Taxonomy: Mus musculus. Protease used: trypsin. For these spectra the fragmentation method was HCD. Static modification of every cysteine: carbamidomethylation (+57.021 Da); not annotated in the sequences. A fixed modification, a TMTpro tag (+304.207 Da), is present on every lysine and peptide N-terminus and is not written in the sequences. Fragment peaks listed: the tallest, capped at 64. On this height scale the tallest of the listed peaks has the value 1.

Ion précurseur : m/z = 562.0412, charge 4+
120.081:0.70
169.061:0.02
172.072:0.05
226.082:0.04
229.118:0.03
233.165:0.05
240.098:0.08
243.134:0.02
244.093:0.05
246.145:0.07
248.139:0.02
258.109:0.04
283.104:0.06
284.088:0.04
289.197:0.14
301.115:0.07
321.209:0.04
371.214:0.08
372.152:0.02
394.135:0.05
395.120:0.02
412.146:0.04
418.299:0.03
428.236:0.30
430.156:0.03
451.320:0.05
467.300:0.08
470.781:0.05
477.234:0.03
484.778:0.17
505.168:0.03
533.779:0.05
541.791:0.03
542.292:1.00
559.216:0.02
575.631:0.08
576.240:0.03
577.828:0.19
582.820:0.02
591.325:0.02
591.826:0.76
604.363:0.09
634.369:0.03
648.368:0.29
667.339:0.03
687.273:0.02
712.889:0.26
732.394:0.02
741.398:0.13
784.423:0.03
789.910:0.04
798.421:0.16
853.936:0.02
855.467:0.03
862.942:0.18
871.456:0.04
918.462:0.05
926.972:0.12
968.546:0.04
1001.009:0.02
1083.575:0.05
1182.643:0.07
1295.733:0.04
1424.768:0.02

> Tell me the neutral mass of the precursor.
That works out to 2244.136 Da: (m/z − 1.00728) × 4.

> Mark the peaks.
  246.145 y2 +IN
  418.299 b1 +L
  604.363 b3 +GE
  371.214 b4^2+ +H
  855.467 b5 +N
  428.236 b5^2+
  968.546 b6 +I
  484.778 b6^2+
  1083.575 b7 +D
  542.292 b7^2+
  1182.643 b8 +V
  591.826 b8^2+
  1295.733 b9 +L
  648.368 b9^2+
  1424.768 b10 +E
  712.889 b10^2+
  741.398 b11^2+ +G
  798.421 b12^2+ +N
  862.942 b13^2+ +E
  926.972 b14^2+ +Q
  229.118 y2-NH3
  533.779 b7-NH3^2+
  582.820 b8-H2O^2+
  732.394 b11-H2O^2+
  789.910 b12-NH3^2+
  853.936 b13-H2O^2+
  918.462 b14-NH3^2+
  172.072 int(GN)
  226.082 int(NE-H2O)
  240.098 int(EQ-H2O)
  243.134 int(LE)
  244.093 int(NE)
  258.109 int(EQ)
  283.104 int(EGN-H2O)
  301.115 int(EGN)
  372.152 int(NEQ)
  430.156 int(EGNE)
  120.081 immonium F

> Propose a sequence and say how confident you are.
LGEHNIDVLEGNEQFIN
Confidence: very strong
Runners-up: n/a

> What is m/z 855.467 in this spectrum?
It is b5 at m/z 855.467: the first 5 residues (LGEHN), charge 1+.

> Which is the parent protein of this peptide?
Trypsin (P00761, Sus scrofa), residues 58 to 74.

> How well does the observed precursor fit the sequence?
By calculation the m/z is 562.0410, which means an error of +0.4 ppm.

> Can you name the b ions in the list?
b1, b3, b4, b5, b6, b7, b8, b9, b10, b11, b12, b13 and b14.